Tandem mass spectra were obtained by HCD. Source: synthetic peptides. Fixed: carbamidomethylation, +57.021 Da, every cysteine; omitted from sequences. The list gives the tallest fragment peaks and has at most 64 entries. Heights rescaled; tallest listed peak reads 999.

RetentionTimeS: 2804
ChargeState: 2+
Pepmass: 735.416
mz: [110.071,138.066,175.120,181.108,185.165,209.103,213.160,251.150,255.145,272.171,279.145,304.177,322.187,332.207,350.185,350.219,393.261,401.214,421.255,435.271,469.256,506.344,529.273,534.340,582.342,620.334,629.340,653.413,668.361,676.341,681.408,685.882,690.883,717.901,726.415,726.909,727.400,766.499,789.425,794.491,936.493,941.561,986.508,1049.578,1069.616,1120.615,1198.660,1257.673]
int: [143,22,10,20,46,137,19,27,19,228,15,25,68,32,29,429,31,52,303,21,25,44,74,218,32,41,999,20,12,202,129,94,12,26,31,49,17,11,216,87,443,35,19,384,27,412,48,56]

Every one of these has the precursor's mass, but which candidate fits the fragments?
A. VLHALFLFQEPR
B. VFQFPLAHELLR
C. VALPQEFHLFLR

It's A: VLHALFLFQEPR. In terms of matched b and y ions, the counts are 21 for A, 2 for B and 3 for C.

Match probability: 0.99
Assignments:
110.071  H immonium
175.120  y1
181.108  internal-HA-CO
185.165  a2
209.103  internal-HA
213.160  b2
251.150  internal-LH
255.145  y2-NH3
272.171  y2
322.187  internal-LHA
332.207  b3-H2O
350.219  b3
393.261  a4
401.214  y3
421.255  b4
435.271  internal-LHAL
469.256  internal-HALF
506.344  a5
529.273  y4
534.340  b5
620.334  y10-H2O++
629.340  y10++
653.413  a6
676.341  y5
681.408  b6
685.882  y11++
726.415  parent-H2O++
726.909  parent-NH3++
766.499  a7
789.425  y6
794.491  b7
936.493  y7
941.561  b8
1049.578  y8
1069.616  b9
1120.615  y9
1198.660  b10
1257.673  y10